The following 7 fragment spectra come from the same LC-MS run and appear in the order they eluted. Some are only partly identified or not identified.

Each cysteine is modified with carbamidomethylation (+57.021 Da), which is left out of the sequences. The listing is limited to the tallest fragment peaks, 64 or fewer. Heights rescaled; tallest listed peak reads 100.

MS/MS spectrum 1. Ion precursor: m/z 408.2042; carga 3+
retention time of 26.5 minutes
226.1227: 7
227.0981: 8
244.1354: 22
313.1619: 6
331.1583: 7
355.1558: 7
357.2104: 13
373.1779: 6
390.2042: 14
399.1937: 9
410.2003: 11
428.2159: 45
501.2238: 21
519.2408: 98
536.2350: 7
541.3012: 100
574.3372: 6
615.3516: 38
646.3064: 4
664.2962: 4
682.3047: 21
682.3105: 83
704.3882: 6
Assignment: KDPSLYEKDQ
Conf.: 90%
Mods: none | Backbone bonds with an ion: 4 of 9 | Protein match: Cytochrome b-c1 complex subunit 8 (uqcrq.L, Q2TAT7) | Protein's organism: Xenopus laevis
Assignments: b2-H2O+ at 226.1227 | b2-NH3+ at 227.0981 | y3-NH3+ at 373.1779 | y3+ at 390.2042 | b4-H2O+ at 410.2003 | b4+ at 428.2159 | y4-H2O+ at 501.2238 | y4+ at 519.2408 | int YEKD at 536.2350 | b5+ at 541.3012 | y5-H2O+ at 664.2962 | y5+ at 682.3047

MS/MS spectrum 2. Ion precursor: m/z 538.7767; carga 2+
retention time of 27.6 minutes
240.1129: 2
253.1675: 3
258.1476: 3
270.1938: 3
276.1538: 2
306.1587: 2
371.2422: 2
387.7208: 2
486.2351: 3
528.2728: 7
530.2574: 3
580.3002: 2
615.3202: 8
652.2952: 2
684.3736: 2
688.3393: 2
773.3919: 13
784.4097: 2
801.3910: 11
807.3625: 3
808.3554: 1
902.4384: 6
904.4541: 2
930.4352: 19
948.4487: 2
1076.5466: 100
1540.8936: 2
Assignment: LREESWEK
Conf.: 90%
Mods: none | Backbone bonds with an ion: 5 of 7
Assignments: b2-NH3+ at 253.1675 | y2-H2O+ at 258.1476 | b2+ at 270.1938 | y2+ at 276.1538 | a3+ at 371.2422 | b4+ at 528.2728 | prec-NH3++ at 530.2574 | b5+ at 615.3202 | a6+ at 773.3919 | b6+ at 801.3910 | y6+ at 807.3625 | a7+ at 902.4384 | b7+ at 930.4352 | prec+ at 1076.5466

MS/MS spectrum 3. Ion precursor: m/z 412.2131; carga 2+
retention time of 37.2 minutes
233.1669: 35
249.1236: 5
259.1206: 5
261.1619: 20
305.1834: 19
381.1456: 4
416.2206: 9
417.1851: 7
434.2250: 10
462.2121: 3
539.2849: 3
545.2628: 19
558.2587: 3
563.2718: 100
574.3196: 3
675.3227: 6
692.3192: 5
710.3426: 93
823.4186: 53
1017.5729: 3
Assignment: LFEETGK
Conf.: 95%
Mods: none | Backbone bonds with an ion: 4 of 6
Assignments: a2+ at 233.1669 | b2+ at 261.1619 | y3+ at 305.1834 | y4-H2O+ at 416.2206 | y4+ at 434.2250 | y5-H2O+ at 545.2628 | y5+ at 563.2718 | y6+ at 710.3426

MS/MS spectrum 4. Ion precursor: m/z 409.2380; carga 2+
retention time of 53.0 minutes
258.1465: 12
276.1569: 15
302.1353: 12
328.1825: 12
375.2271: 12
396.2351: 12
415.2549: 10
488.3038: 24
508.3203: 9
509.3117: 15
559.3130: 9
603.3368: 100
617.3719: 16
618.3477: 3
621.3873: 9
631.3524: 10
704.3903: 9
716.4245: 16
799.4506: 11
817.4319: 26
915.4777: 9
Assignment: TLDIVEK
Conf.: 98%
Mods: none | Backbone bonds with an ion: 5 of 6
Assignments: y2-H2O+ at 258.1465 | y2+ at 276.1569 | y3+ at 375.2271 | y4+ at 488.3038 | y5+ at 603.3368 | y6+ at 716.4245

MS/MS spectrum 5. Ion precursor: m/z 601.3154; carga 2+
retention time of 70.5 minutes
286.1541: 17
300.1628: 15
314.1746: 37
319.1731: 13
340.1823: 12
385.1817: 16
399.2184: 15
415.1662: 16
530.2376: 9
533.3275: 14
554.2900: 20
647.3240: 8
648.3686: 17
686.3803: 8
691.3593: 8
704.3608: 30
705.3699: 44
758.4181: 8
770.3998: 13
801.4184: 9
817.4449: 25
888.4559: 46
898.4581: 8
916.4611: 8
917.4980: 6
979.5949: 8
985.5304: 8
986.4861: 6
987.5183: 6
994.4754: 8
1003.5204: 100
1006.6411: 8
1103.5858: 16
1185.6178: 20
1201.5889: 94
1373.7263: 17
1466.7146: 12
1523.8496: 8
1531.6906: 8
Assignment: no reliable match

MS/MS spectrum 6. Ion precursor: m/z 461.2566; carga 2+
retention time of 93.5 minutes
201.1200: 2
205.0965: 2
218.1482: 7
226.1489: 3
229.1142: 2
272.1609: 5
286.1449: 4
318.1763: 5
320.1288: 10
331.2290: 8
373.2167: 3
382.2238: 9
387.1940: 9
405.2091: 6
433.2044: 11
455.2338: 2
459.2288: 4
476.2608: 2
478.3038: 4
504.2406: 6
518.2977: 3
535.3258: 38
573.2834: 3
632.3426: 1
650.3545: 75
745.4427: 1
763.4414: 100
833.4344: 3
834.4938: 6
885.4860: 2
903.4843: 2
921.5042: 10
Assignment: ASLDPKYK
Conf.: 70%
Assignments: b3+ at 272.1609 | y6-H2O++ at 373.2167 | y6++ at 382.2238 | b4+ at 387.1940 | y4-NH3+ at 518.2977 | y4+ at 535.3258 | y5-H2O+ at 632.3426 | y5+ at 650.3545 | y6+ at 763.4414 | y7-NH3+ at 833.4344 | prec+ at 921.5042

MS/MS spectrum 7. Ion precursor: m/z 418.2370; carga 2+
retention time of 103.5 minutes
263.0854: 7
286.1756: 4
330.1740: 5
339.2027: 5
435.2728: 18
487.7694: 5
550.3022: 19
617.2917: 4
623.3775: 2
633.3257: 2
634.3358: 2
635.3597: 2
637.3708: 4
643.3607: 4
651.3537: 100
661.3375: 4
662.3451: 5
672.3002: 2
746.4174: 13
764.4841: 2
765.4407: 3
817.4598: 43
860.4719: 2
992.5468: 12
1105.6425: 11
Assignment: ALTDLFR
Conf.: 60%
Assignments: b3+ at 286.1756 | y3+ at 435.2728 | y4+ at 550.3022 | y5-H2O+ at 633.3257 | y5+ at 651.3537 | y6-H2O+ at 746.4174

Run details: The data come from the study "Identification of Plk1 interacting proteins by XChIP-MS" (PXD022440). The sample was prepared from Xenopus laevis. Sample conditions: material: chromatin immunoprecipitate from sperm nuclei replicated in egg extract; extract: formaldehyde cross-linked chromatin immunoprecipitation, in-gel tryptic digest. Digestion was done with trypsin. Recorded on TripleTOF 4600.